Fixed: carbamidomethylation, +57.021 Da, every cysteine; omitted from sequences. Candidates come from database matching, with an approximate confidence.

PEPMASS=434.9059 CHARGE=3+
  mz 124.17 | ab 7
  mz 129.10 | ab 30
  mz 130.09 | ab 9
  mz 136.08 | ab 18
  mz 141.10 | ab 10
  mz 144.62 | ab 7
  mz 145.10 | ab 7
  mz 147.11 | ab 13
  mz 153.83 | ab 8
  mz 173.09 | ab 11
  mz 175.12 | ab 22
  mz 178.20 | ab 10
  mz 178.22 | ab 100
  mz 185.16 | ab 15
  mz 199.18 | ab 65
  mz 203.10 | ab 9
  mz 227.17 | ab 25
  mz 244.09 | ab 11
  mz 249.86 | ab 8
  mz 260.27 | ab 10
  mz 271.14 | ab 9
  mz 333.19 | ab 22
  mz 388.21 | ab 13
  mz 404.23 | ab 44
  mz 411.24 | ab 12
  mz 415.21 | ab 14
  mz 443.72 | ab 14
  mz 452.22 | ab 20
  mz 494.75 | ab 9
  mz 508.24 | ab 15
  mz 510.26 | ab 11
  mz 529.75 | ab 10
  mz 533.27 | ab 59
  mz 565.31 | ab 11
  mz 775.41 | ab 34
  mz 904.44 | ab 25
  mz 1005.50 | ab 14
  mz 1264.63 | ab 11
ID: LLATEK[GG]EASAR 99%
Mods: a diglycine remnant of ubiquitin on K6; Formula: C54H95N17O20; Theoretical neutral mass: 1301.6939 Da; Bonds covered: 8 of 10; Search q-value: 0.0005; Protein: Induced myeloid leukemia cell differentiation protein Mcl-1 (MCL1, Q07820); Location: 35-45; Protein's organism: Homo sapiens; Stretches of unproven order: S9-A10
Assigned peaks: 145.10 -> internal-AT-CO | 173.09 -> internal-AT | 175.12 -> y1 | 199.18 -> a2 | 227.17 -> b2 | 333.19 -> y3 | 388.21 -> y6 2+ | 404.23 -> y4 | 443.72 -> y7-H2O 2+ | 533.27 -> y5 | 775.41 -> y6 | 904.44 -> y7 | 1005.50 -> y8

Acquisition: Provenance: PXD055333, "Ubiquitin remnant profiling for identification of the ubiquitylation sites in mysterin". The analysed material came from Homo sapiens. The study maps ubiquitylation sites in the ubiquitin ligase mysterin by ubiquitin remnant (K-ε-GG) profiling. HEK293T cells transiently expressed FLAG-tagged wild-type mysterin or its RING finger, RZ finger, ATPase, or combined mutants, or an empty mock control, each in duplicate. Experimental condition: strain: HEK293T; material: cells; genotype: mysterin wild type overexpression; extract: K-ε-GG ubiquitin remnant peptide enrichment. Enzymatic digestion was performed using trypsin. The peptide ions were fragmented by HCD; the mass spectrometer was Orbitrap Fusion Lumos.